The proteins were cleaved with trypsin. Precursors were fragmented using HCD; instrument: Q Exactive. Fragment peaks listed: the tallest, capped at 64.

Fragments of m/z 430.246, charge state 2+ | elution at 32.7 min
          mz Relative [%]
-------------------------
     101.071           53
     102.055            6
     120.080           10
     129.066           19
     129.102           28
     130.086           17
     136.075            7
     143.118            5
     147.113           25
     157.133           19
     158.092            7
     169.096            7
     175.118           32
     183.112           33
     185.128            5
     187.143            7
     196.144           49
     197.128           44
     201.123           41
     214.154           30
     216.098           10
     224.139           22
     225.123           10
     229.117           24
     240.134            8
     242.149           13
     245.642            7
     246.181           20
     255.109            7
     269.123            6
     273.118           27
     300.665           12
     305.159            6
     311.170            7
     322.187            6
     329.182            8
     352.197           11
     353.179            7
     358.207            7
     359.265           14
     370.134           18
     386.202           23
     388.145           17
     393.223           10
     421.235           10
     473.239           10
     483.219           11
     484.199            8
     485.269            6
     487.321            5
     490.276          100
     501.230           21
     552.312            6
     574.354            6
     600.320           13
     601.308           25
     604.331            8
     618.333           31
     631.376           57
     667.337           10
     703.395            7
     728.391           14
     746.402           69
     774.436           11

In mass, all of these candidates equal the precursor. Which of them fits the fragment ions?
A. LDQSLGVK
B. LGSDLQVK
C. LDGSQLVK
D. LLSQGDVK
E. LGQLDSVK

Selected: C, LDGSQLVK.

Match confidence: secure
What each peak is: 101.071 -> immonium Q | 129.102 -> y1-H2O | 130.086 -> y1-NH3 | 147.113 -> y1 | 201.123 -> a2 | 229.117 -> b2 | 246.181 -> y2 | 255.109 -> int GSQ-H2O | 273.118 -> int GSQ | 311.170 -> int SQL-H2O | 329.182 -> int SQL | 359.265 -> y3 | 386.202 -> int GSQL | 388.145 -> int DGSQ | 483.219 -> b5-H2O | 484.199 -> b5-NH3 | 487.321 -> y4 | 501.230 -> b5 | 574.354 -> y5 | 631.376 -> y6 | 728.391 -> y7-H2O | 746.402 -> y7